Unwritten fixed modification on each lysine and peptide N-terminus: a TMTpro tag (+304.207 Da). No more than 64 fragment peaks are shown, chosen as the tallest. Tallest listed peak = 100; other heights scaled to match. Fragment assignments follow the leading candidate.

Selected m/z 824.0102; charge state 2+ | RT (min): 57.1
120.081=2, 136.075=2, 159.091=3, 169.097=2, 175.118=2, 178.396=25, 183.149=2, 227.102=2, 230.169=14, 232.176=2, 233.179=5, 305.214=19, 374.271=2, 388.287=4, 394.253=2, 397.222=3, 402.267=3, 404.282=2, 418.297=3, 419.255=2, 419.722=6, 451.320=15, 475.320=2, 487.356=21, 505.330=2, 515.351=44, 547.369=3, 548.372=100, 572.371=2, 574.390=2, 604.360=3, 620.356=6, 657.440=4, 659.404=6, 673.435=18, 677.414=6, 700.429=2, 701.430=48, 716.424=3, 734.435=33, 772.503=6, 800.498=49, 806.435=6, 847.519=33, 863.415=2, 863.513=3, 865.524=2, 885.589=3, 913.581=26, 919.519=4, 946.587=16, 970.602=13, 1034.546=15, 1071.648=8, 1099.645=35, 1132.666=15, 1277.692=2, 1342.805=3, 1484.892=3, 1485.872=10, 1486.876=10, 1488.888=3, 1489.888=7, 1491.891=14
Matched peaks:
mz,ion
451.320,y1 +K
548.372,y2 +P
677.414,y3 +E
734.435,y4 +G
847.519,y5 +L
946.587,y6 +V
1132.666,y7 +W
402.267,b1 +P
515.351,b2 +I
701.430,b3 +W
800.498,b4 +V
913.581,b5 +L
970.602,b6 +G
1099.645,b7 +E
659.404,y3-18
716.424,y4-18
374.271,a1
487.356,a2
673.435,a3
772.503,a4
885.589,a5
1071.648,a7
227.102,int EP
159.091,imm(W)
305.214,cleaved tag
Interpretation: PIWVLGEPK
Confidence: 0.99
Other contenders: -
PTMs: only the fixed ones
Chemical formula: C67[13C]14H129N13[15N]4O18
Monoisotopic mass: 1646.0053 Da
Mass error: +0.4 ppm
Matched intensity: 74%
Bond coverage: 8 of 8
From protein: Transcriptional modulator WTM1 (WTM1, Q12363)
Protein positions: 257-265
Species: Saccharomyces cerevisiae
Measured neutral mass: 1646.006 Da

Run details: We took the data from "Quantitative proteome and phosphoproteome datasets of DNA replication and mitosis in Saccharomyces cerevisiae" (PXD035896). The analysed material came from Saccharomyces cerevisiae. The sample: strain: W303; material: cells; genotype: wild type; medium: YEPD (yeast extract, peptone, glucose); method: TMT isobaric labelling. The enzyme used for digestion was trypsin. Note that fragmentation was by HCD.